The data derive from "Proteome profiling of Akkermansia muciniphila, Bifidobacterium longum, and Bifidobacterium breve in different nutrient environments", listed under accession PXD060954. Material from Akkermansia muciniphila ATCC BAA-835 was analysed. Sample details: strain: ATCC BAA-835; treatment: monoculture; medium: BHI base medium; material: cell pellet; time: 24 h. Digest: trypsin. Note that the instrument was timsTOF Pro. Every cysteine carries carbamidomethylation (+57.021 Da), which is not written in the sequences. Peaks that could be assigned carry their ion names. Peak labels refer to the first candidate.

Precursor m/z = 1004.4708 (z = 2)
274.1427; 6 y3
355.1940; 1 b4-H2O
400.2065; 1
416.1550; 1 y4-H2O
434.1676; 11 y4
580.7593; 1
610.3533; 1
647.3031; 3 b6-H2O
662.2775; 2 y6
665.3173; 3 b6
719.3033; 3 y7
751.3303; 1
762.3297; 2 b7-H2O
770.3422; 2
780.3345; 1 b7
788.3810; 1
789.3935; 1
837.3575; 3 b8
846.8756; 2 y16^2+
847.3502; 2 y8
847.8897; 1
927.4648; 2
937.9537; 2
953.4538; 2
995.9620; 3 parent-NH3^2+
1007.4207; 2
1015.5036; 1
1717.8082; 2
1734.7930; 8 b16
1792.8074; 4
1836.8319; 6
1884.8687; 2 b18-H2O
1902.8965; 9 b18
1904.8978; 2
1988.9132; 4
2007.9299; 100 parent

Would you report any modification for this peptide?
Yes, namely deamidation on N7.

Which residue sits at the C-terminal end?
Serine (S)

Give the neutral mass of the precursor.
In daltons, 2006.927, from (m/z − 1.00728) × 2.

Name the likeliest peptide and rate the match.
  TLTGEYN[Deamidated]GKPVQGEVCPAS (99%)